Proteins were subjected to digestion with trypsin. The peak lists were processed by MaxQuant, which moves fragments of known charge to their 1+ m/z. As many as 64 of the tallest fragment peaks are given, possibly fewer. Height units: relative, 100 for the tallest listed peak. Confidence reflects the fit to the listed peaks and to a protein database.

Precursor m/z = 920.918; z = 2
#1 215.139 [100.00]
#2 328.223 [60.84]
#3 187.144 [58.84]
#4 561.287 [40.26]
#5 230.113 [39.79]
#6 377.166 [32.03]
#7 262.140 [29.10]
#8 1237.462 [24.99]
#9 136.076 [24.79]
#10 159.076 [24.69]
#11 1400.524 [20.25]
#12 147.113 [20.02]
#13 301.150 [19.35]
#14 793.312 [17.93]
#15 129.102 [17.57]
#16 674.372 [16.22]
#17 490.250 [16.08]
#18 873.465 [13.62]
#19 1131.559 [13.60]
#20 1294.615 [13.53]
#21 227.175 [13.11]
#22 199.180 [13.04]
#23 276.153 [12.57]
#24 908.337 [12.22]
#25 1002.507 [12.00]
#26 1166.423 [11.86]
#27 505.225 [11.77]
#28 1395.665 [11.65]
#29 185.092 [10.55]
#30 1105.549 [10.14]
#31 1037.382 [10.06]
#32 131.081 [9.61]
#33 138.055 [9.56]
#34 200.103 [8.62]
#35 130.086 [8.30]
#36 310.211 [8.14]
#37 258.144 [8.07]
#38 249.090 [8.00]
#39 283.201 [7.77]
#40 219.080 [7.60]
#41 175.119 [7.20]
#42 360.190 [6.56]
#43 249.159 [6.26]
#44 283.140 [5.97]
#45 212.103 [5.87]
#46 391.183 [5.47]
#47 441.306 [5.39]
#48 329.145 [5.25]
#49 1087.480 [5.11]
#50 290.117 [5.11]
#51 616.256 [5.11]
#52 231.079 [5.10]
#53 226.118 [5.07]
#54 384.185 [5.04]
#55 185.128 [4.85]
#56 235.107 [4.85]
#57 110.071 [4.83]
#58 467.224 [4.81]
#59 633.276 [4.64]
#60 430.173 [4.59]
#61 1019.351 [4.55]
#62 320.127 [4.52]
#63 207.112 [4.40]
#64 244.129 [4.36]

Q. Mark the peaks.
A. 147.113 = y1; 276.153 = y2; 391.183 = y3; 505.225 = y4; 633.276 = y5; 793.312 = y6; 908.337 = y7; 1037.382 = y8; 1166.423 = y9; 1237.462 = y10; 1400.524 = y11; 215.139 = b2; 328.223 = b3; 441.306 = b4; 129.102 = y1-H2O; 130.086 = y1-NH3; 258.144 = y2-H2O; 616.256 = y5-NH3; 310.211 = b3-H2O; 187.144 = a2; 199.180 = internal LL-CO; 207.112 = internal YA-CO; 227.175 = internal LL; 235.107 = internal YA; 136.076 = Y immonium

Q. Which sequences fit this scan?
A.
#1 TLLLYAEEDC[Carbamidomethyl]QNDEK	0.99

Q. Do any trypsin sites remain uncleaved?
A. No, none.